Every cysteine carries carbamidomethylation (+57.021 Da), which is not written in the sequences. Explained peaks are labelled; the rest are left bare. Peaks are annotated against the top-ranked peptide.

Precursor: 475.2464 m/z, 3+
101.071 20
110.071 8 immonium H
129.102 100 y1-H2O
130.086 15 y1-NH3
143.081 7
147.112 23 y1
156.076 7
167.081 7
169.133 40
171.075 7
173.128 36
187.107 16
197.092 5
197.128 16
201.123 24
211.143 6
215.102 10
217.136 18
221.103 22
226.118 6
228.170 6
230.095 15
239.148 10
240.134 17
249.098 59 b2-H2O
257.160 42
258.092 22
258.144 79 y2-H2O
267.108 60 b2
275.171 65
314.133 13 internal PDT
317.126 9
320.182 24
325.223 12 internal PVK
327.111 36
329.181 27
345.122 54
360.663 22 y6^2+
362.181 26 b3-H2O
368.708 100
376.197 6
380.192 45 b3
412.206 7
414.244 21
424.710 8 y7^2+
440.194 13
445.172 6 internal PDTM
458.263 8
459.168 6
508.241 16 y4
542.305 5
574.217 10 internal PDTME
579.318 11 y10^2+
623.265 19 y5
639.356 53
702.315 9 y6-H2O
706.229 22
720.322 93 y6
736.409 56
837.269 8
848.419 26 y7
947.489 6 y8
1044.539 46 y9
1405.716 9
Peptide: EHLPVKPDTMEK, probability 99%
Mods: none
Molecular formula: C62H102N16O20S
Error: -0.2 ppm
Intensity explained: 44%
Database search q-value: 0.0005
Observed mass: 1422.717 Da

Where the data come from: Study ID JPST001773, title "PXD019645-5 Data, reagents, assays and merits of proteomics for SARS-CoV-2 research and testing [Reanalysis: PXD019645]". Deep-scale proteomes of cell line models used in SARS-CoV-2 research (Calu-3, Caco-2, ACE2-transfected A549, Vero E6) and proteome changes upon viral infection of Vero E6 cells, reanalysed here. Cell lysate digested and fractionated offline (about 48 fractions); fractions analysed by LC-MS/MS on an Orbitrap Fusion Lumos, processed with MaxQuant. For digestion, trypsin was used. Which instrument? Orbitrap Fusion Lumos.